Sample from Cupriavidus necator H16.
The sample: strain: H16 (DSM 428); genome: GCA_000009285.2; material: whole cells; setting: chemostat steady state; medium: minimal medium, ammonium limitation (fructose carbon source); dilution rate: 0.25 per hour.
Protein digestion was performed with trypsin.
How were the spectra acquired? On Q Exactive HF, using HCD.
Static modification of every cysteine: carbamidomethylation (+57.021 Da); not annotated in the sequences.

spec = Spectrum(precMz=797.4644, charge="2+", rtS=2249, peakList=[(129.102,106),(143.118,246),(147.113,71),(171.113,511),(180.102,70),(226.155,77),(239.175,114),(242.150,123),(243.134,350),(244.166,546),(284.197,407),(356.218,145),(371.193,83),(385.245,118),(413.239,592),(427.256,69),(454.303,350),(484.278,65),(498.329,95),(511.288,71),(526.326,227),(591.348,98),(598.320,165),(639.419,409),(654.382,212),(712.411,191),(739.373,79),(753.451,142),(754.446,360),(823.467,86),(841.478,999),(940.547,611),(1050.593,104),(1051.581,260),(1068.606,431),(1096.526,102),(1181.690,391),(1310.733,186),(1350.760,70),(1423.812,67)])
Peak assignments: y1+ = 147.113, y2+ = 244.166, y4+ = 454.303, y6+ = 639.419, y7+ = 754.446, y8+ = 841.478, y9+ = 940.547, y10+ = 1068.606, y11+ = 1181.690, y11++ = 591.348, y12+ = 1310.733, y13+ = 1423.812, y13++ = 712.411, b2+ = 171.113, b3+ = 284.197, b4+ = 413.239, b5+ = 526.326, b6+ = 654.382, b7+ = 753.451, b13+ = 1350.760, y1-H2O+ = 129.102, y2-H2O+ = 226.155, y10-H2O+ = 1050.593, y10-NH3+ = 1051.581, a2+ = 143.118, a4+ = 385.245, a5+ = 498.329, int LQ = 242.150, int LE = 243.134, int LEL = 356.218, int ELQ = 371.193, int LELQ = 484.278
Best candidate: AVLELQVSN[+0.9840]GKPLPK
Match probability: 99%
PTMs: deamidation on N9
Monoisotopic mass: 1592.9138 Da
Mass error: +0.3 ppm
Explained intensity: 92%
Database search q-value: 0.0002
Precursor neutral mass: 1592.914 Da
Order taken from the database: A1-V2, G10-K11, P12-L13